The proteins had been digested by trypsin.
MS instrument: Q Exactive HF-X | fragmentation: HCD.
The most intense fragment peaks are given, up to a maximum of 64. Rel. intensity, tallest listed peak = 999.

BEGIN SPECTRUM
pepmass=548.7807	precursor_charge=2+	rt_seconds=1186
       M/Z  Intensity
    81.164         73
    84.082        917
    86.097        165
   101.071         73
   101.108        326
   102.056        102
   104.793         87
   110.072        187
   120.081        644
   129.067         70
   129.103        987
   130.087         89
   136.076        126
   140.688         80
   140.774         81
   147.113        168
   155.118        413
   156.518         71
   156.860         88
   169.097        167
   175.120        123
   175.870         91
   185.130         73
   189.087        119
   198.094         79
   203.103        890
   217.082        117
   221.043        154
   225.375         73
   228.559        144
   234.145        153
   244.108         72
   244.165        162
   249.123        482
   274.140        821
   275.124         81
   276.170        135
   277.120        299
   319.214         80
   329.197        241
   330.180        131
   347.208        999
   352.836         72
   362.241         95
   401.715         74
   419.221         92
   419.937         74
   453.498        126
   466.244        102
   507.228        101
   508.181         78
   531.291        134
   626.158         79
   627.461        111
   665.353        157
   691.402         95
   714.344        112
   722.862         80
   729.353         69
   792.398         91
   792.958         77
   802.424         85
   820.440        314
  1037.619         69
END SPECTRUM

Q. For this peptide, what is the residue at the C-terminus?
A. It is lysine (K).

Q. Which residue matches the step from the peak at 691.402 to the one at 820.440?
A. The observed gap, 129.038, agrees with the residue mass of glutamate (E), 129.043.

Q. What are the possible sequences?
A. FEEETVKSK
Match confidence: 0.99

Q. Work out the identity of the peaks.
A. 84.082 = immonium K-NH3; 101.108 = immonium K; 102.056 = immonium E; 120.081 = immonium F; 129.103 = y1-H2O+; 130.087 = y1-NH3+; 147.113 = y1+; 234.145 = y2+; 249.123 = a2+; 277.120 = b2+; 362.241 = y3+; 401.715 = y7-H2O++; 466.244 = y8-H2O++; 691.402 = y6+; 802.424 = y7-H2O+; 820.440 = y7+

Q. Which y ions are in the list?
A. y1, y2, y3, y6 and y7.

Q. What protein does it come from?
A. Eukaryotic translation initiation factor 5B (EIF5B, O60841), residues 276 to 284.